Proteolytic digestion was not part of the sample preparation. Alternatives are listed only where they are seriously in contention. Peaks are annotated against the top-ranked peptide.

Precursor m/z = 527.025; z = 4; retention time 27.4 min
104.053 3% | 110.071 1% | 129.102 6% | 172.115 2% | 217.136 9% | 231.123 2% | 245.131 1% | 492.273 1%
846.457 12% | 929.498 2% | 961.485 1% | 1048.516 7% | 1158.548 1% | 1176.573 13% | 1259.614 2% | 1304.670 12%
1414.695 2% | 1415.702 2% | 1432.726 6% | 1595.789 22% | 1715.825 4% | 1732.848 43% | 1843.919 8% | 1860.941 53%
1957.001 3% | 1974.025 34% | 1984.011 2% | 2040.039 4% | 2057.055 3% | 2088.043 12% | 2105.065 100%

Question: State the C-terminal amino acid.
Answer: Glutamate [E].

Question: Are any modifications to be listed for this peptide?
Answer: No, none.

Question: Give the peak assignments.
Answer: 846.457 (y7), 961.485 (y8), 1048.516 (y9), 1176.573 (y10), 1304.670 (y11), 1432.726 (y12), 1595.789 (y13), 1732.848 (y14), 1860.941 (y15), 1974.025 (y16), 245.131 (b2), 929.498 (b7), 1259.614 (b10), 1415.702 (y12-17), 1715.825 (y14-17), 1843.919 (y15-17), 1957.001 (y16-17), 492.273 (b4-18), 217.136 (a2), 2105.065 (parent), 104.053 (imm(M)), 110.071 (imm(H))

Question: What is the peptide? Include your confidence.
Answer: MIKHYQKQSDGLCRRLE
ID confidence: 99%

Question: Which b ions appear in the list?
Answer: b2, b7 and b10.

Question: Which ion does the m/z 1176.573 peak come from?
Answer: The ion y10 gives the peak at m/z 1176.573; it corresponds to the last 10 residues (QSDGLCRRLE), charge 1+.

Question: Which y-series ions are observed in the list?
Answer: y7, y8, y9, y10, y11, y12, y13, y14, y15 and y16.

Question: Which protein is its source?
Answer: Tyrosine-protein kinase (Lyn, D4QGC1), residues 207 to 223; it is shared, with other genes numbering 1.